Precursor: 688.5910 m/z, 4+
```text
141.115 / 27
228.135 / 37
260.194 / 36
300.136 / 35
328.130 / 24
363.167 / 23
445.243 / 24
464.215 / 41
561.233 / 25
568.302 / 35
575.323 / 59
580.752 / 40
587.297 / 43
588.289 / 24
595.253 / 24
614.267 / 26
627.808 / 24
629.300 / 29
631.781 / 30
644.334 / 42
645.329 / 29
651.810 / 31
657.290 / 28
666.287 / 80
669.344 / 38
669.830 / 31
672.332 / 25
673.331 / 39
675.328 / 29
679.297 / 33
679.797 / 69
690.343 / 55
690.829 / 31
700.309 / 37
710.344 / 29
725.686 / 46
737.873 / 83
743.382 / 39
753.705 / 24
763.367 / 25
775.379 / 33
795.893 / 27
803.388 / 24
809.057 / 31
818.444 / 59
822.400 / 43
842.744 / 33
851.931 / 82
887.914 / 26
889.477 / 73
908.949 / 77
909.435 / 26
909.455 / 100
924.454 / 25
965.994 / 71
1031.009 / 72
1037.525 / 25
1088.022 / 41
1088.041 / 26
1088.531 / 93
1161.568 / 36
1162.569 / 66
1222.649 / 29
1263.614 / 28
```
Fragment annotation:
ion	m/z
y2 +LK	260.194
y4 +EW	575.323
y5 +D	690.343
y6 +K	818.444
y7 +A	889.477
y7++	445.243
y10 +GYI	1222.649
y11++ +D	669.344
y12++ +H	737.873
y15++ +DLN	908.949
y17++ +MI	1031.009
y18++ +N	1088.022
y18+++	725.686
y19++ +F	1161.568
b2 +IN	228.135
y5-H2O	672.332
b6-H2O	673.331
internal TFN	363.167
internal NTTF	464.215
y15++ 13C	909.455
y18++ 13C	1088.531
Peptide: INTTFNMIDLNHDGYIAKDEWLK
Conf.: possible, 50%
Also possible: INTTFNMIDLNHDGYIAKDEWIK [possible, 50%]
The I/L forms fit the peaks equally well.

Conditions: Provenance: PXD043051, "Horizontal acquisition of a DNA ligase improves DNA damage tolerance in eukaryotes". Organism of origin: Adineta vaga. Sample conditions: material: whole animal soluble protein extract. Proteins were proteolysed with trypsin. The instrument used was timsTOF Pro.